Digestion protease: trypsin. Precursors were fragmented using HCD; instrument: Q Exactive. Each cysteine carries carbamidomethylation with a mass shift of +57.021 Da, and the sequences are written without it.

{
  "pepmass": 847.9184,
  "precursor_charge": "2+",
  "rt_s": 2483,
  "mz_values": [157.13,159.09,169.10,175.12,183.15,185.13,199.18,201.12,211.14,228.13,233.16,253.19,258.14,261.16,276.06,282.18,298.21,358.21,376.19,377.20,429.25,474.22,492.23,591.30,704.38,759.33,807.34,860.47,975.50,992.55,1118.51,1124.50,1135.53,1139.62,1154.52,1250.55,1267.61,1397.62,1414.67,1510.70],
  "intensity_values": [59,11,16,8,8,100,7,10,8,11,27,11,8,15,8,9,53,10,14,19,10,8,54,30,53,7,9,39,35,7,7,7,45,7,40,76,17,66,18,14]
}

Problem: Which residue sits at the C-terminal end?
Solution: Lysine, K.

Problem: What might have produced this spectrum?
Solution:
#1 ALLFDCDGVLVDTEK | 99%

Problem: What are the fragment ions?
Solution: 377.20 (y(3)) | 492.23 (y(4)) | 591.30 (y(5)) | 704.38 (y(6)) | 860.47 (y(8)) | 975.50 (y(9)) | 1135.53 (y(10)) | 1250.55 (y(11)) | 1397.62 (y(12)) | 1510.70 (y(13)) | 185.13 (b(2)) | 298.21 (b(3)) | 258.14 (y(2)-18) | 474.22 (y(4)-18) | 1118.51 (y(10)-17) | 157.13 (a(2)) | 233.16 (internal-LF-28) | 261.16 (internal-LF) | 276.06 (internal-DC) | 376.19 (internal-LFD)

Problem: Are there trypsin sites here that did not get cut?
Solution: There are none.

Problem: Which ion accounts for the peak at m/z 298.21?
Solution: The m/z 298.21 peak is b(3), meaning the first 3 residues (ALL), charge 1+.

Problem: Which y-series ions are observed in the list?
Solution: y3, y4, y5, y6, y8, y9, y10, y11, y12 and y13.

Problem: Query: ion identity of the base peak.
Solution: That's b(2) at m/z 185.13, in other words the first 2 residues (AL), charge 1+.